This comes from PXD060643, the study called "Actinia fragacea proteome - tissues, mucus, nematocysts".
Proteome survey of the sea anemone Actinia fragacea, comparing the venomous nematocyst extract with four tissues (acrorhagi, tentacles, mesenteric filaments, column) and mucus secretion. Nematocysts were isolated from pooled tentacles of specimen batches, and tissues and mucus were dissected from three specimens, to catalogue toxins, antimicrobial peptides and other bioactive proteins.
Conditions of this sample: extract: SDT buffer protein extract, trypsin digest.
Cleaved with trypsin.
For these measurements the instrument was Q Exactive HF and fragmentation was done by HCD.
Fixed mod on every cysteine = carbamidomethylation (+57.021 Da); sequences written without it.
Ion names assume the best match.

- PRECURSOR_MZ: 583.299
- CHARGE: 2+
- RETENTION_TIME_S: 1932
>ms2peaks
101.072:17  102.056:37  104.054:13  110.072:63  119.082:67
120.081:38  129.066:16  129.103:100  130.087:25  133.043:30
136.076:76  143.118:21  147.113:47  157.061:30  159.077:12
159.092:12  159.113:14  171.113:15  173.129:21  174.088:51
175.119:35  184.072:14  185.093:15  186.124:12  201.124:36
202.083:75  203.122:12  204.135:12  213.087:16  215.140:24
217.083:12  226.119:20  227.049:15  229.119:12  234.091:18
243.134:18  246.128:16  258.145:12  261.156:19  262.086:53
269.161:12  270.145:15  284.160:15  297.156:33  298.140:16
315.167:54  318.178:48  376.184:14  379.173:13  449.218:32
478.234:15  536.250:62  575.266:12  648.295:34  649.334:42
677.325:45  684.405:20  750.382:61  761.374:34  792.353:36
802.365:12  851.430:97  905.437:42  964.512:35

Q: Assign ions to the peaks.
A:
104.054,Imm-M
129.103,y1-H2O
130.087,y1-NH3
147.113,y1
174.088,a2
184.072,b2-H2O
186.124,y2-H2O
202.083,b2
204.135,y2
261.156,y3
297.156,b3-H2O
298.140,b3-NH3
315.167,b3
318.178,y4
449.218,y5
536.250,y6
649.334,y7
750.382,y8
851.430,y9
905.437,b9
964.512,y10

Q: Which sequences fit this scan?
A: {"NSLTTLSMGGGK": "99%"}

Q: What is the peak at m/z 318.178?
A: The peak at m/z 318.178 belongs to y4, i.e. the last 4 residues (GGGK), charge 1+.

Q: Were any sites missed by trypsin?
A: No missed cleavages.

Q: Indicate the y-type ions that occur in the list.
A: y1, y2, y3, y4, y5, y6, y7, y8, y9 and y10.